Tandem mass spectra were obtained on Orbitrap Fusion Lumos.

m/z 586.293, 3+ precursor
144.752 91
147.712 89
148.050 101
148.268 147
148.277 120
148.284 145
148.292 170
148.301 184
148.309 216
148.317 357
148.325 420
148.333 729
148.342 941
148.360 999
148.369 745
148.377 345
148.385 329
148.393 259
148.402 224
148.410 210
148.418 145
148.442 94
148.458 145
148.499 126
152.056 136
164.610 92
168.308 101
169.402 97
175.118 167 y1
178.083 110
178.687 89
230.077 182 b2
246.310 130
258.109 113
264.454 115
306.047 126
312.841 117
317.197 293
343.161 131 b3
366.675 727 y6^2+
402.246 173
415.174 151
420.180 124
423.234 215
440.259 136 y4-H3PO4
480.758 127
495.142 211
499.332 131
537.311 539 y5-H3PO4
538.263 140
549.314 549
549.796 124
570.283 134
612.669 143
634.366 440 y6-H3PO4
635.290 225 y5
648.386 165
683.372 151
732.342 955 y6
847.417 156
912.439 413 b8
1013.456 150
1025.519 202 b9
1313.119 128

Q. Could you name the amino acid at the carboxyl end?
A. Arginine, written R.

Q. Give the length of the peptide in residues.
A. A total of 15 residues.

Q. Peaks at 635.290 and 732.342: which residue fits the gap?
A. Measured gap 97.052 versus residue mass 97.053: a match to proline (P).

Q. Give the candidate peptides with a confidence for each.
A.
1. DNLKPTENLPPS(ph)PVR: very high, 99%